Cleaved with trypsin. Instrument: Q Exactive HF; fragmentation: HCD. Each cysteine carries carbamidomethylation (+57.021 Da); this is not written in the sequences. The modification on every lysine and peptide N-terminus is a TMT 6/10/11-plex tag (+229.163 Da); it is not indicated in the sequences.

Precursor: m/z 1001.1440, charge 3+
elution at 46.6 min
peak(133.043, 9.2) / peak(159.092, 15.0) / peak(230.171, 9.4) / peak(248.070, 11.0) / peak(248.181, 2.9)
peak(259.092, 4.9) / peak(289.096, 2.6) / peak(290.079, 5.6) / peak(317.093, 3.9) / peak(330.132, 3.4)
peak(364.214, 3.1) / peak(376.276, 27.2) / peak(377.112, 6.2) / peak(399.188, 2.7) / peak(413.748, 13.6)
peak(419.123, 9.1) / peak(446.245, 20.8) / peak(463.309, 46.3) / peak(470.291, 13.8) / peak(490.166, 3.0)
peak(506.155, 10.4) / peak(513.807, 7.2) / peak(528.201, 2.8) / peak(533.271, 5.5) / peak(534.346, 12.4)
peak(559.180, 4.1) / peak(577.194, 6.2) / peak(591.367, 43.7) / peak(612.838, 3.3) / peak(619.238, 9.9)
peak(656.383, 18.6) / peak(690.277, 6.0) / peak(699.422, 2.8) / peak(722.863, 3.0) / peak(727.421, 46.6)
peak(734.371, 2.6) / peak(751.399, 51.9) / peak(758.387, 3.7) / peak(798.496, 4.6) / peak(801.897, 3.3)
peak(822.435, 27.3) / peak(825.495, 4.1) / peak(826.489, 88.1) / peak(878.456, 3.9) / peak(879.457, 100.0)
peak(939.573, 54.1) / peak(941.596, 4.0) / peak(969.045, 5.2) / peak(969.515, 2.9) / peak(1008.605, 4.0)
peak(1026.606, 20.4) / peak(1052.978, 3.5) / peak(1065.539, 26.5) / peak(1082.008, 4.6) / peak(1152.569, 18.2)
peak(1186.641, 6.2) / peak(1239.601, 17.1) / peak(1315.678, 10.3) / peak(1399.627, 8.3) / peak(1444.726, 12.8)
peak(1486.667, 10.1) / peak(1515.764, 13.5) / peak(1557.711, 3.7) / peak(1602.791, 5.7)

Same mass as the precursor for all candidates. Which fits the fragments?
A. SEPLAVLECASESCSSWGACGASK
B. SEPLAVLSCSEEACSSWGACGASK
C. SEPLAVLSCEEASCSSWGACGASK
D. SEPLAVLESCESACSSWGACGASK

(C)

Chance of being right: 99%
Fragment assignments:
ion	m/z
Imm-C(cam)	133.043
Imm-W	159.092
whole tag	230.171
int(SC)	248.070
int(EE)	259.092
int(GAC)	289.096
int(CE)	290.079
int(EEA)	330.132
y1	376.276
int(SCE)	377.112
int(CEE)	419.123
b2	446.245
y2	463.309
int(SCEE)	506.155
y8²⁺	533.271
y3	534.346
y4	591.367
b4	656.383
a5	699.422
b5	727.421
y5-NH3	734.371
y5	751.399
a6	798.496
y6	822.435
b6	826.489
y7	879.457
b7	939.573
b8	1026.606
y8	1065.539
y9	1152.569
b9	1186.641
y10	1239.601
b10	1315.678
y11	1399.627
b11	1444.726
y12	1486.667
b12	1515.764
y13	1557.711
b13	1602.791